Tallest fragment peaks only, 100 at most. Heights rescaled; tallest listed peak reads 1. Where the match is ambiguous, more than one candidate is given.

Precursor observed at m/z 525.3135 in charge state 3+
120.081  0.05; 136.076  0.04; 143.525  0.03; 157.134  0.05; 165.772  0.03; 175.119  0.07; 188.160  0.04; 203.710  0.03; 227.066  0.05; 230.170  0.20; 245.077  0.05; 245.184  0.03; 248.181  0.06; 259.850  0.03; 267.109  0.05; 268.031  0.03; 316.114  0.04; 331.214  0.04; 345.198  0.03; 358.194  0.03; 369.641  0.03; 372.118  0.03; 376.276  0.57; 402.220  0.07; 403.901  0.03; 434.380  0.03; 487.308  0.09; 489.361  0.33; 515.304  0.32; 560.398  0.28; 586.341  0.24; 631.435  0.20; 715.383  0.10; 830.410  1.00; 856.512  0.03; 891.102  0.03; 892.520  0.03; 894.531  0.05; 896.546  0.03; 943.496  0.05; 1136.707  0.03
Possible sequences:
1. (tmt)-DGLAEDLAALK(tmt)	confident
Chemical formula: C64[13C]8H122N14[15N]2O22; Matched intensity: 81%; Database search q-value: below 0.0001; Organism: Mus musculus; Neutral mass: 1572.919 Da
Ions assigned: 227.066 int ED-H2O | 230.170 cleaved tag | 245.077 int ED | 245.184 y2++ | 316.114 int AED | 345.198 b1+ | 376.276 y1+ | 402.220 b2+ | 487.308 a3+ | 489.361 y2+ | 515.304 b3+ | 560.398 y3+ | 586.341 b4+ | 631.435 y4+ | 715.383 b5+ | 830.410 b6+ | 943.496 b7+

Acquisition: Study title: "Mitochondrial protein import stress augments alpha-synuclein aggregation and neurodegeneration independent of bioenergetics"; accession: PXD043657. Sample origin: Mus musculus. The sample: material: spinal cord, Triton X-100 insoluble fraction; extract: 0.5% Triton X-100 insoluble fraction. Protein cleavage by trypsin. Spectra were acquired on Orbitrap Fusion Lumos.